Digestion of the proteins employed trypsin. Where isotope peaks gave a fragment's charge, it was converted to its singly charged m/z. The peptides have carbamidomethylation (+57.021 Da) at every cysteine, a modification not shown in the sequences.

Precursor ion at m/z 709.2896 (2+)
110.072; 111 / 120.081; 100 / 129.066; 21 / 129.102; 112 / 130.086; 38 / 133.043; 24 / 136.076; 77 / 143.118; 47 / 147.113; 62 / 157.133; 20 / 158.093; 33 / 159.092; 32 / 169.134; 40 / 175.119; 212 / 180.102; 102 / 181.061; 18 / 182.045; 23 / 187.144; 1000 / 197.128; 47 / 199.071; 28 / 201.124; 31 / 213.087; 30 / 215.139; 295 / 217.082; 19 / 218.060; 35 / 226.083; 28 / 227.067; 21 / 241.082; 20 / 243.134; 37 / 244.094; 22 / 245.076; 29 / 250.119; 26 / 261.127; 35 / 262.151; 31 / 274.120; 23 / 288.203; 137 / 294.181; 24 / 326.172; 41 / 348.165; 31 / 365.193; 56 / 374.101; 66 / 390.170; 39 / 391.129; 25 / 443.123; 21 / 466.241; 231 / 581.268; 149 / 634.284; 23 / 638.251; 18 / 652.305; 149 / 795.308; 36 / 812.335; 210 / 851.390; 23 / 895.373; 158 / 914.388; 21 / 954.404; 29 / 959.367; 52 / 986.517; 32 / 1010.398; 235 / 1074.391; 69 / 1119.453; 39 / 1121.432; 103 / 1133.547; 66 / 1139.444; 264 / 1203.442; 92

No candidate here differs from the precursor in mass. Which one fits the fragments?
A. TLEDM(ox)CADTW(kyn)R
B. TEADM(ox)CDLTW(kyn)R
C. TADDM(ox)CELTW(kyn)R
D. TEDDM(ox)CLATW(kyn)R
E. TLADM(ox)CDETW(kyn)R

A (TLEDM(ox)CADTW(kyn)R). Per candidate, the matched b and y ions number 10 for A, 3 for B, 3 for C, 3 for D and 5 for E.

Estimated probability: 90%
Peak annotations: 133.04: Imm-C(cam) | 158.09: y1-NH3 | 159.09: Imm-W | 175.12: y1 | 187.14: a2 | 197.13: b2-H2O | 199.07: internal-DT-H2O | 215.14: b2 | 217.08: internal-DT | 227.07: internal-ED-H2O | 243.13: internal-LE | 245.08: internal-ED | 326.17: b3-H2O | 348.17: y2-NH3 | 365.19: y2 | 466.24: y3 | 581.27: y4 | 652.31: y5 | 795.31: y6-NH3 | 812.34: y6 | 895.37: y7-CH4SO | 959.37: y7 | 1010.40: y8-CH4SO | 1074.39: y8 | 1139.44: y9-CH4SO | 1203.44: y9